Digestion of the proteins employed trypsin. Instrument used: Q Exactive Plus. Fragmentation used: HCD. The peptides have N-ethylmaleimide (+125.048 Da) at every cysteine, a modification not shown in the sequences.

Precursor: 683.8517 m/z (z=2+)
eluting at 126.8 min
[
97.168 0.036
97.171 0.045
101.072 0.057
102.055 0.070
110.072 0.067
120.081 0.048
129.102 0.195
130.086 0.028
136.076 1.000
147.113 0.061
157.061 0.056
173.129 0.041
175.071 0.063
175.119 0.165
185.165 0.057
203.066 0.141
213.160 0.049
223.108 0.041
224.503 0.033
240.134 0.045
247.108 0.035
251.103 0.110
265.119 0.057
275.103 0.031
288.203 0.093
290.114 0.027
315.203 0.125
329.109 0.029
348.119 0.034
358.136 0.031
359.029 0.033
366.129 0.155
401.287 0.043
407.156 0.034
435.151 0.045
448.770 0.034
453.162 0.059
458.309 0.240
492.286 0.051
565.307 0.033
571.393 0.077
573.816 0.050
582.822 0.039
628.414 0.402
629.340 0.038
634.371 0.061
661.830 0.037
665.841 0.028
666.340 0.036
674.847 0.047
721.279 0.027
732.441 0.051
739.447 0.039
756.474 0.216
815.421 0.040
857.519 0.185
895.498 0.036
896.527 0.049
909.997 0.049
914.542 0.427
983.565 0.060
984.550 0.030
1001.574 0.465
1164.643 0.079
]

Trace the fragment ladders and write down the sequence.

The precursor appears at m/z 683.8517 with charge 2+; its neutral mass is 1365.689 Da.

y ions, from the C-terminus, starting at water plus a proton (19.018):
y1 175.119: +156.101 = R
y2 288.203: +113.084 = L/I
y3 401.287: +113.084 = L/I
y4 458.309: +57.022 = G
y5 571.393: +113.084 = L/I
y6 628.414: +57.021 = G
y7 756.474: +128.060 = Q
y8 857.519: +101.045 = T
y9 914.542: +57.023 = G
y10 1001.574: +87.032 = S
y11 1164.643: +163.069 = Y
Last y ion to whole peptide (MH+): 202.05 = possibly D + S

b series, N-terminal residue first, counted from a proton (1.007):
b2 203.066: +202.059 = possibly A + M, or D + S
b3 366.129: +163.063 = Y
b4 453.162: +87.033 = S

Result: <gap 202.059>YSGTQGLGLLR, incomplete where a mass is shown. Read L as L or I.

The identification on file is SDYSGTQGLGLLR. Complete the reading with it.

202.059 Da is SD, whose residues add up to 202.059.
Its calculated mass is 1365.689 Da, and the precursor gives 1365.689.

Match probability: 99%
Fragment ions: imm(Q) at 101.072 | imm(Y) at 136.076 | a2 at 175.071 | y1 at 175.119 | b2 at 203.066 | internal YS-CO at 223.108 | internal YS at 251.103 | y2 at 288.203 | b3-H2O at 348.119 | b3 at 366.129 | y3 at 401.287 | b4-H2O at 435.151 | y9-H2O²⁺ at 448.770 | b4 at 453.162 | y4 at 458.309 | y10-H2O²⁺ at 492.286 | y5 at 571.393 | y11-H2O²⁺ at 573.816 | y11²⁺ at 582.822 | y6 at 628.414 | precursor-H2O²⁺ at 674.847 | b7-H2O at 721.279 | y7-NH3 at 739.447 | y7 at 756.474 | y8 at 857.519 | y9-H2O at 896.527 | y9 at 914.542 | y10-H2O at 983.565 | y10-NH3 at 984.550 | y10 at 1001.574 | y11 at 1164.643